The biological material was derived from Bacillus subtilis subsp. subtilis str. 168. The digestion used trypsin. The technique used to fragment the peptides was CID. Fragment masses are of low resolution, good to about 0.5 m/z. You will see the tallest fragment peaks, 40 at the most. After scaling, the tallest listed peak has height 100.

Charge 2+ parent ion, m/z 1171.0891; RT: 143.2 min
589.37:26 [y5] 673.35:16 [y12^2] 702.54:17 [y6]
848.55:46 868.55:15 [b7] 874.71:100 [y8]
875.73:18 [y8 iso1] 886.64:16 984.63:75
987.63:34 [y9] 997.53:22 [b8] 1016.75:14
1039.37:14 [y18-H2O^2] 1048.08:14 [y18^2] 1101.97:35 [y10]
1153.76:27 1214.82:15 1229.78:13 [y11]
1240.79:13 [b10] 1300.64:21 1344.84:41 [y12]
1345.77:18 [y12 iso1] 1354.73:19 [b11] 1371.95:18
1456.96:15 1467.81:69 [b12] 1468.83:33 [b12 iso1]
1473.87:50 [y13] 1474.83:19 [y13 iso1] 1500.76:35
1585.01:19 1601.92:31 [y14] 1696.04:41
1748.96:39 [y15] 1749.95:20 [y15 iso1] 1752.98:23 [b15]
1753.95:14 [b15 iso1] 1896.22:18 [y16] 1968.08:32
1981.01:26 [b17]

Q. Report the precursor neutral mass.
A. The neutral mass is 2340.164 Da, from (m/z − 1.00728) × 2.

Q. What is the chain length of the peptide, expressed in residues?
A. 20 residues long.

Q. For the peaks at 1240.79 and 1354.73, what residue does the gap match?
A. Delta = 113.94; match: asparagine (N) (residue mass 114.04).

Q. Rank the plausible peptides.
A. VFQAFFQEDQNIGDIDILTK - very strong

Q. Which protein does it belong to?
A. Uncharacterized protein YwbO (ywbO, P39598), residues 110 to 129.

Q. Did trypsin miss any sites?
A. Zero missed sites.

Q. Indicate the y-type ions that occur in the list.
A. y5, y6, y8, y9, y10, y11, y12, y13, y14, y15, y16 and y18.

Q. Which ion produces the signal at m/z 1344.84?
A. The ion at m/z 1344.84 is y12, corresponding to the last 12 residues (DQNIGDIDILTK), charge 1+.